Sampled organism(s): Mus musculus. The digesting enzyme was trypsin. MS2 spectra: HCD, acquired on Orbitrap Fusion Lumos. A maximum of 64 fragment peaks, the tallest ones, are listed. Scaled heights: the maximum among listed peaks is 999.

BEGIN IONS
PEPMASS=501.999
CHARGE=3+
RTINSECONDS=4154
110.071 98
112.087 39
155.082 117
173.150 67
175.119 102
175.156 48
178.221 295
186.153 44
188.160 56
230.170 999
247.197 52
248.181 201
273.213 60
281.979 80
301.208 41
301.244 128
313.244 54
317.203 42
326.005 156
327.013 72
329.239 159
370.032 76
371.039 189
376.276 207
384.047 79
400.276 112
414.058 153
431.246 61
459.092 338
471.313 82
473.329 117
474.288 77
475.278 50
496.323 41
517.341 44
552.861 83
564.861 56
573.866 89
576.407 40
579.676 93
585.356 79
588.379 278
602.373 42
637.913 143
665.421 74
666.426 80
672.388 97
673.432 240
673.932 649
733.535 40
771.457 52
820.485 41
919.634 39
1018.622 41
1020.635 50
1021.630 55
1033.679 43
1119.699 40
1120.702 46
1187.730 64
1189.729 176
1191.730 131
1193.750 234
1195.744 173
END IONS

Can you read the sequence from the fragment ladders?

The neutral mass of the precursor (m/z 501.999, 3+) is 1502.975 Da.

Reading the y ions from the C-terminus, with water plus a proton (19.018) as the start:
y1 376.276: +357.258 = K(+229.16)
y2 733.535: +357.259 = K(+229.16)
y 919.634: +186.099 = a mass that would fit W, or S + V
y 1033.679: +114.045 = N
Interval from the last y ion to the full peptide (MH+): 470.30 = a mass that would fit L/I + Q, after taking off the terminal +229.16

b ions in order from the N-terminus, measured from a proton (1.007):
b1 329.239: +328.232 = V with the terminal +229.16
b2 400.276: +71.037 = A
b3 471.313: +71.037 = A
b4 585.356: +114.043 = N
b5 672.388: +87.032 = S
b6 771.457: +99.069 = V
Spacing between the final b ion and MH+ minus water: 714.51 = a gap consistent with K(+229.16) + K(+229.16)

The spectrum is assigned to [+229.1629]-VAANSVK[+229.1629]K[+229.1629], calculated mass 1502.975 Da.

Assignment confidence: 0.99
Fragment matches: 376.276: y1, 733.535: y2, 919.634: y4, 1033.679: y5, 517.341: y5++, 552.861: y6++, 588.379: y7++, 329.239: b1, 400.276: b2, 471.313: b3, 585.356: b4, 672.388: b5, 771.457: b6, 564.861: b7++, 301.244: a1, 496.323: p-NH3+++, 230.170: intact tag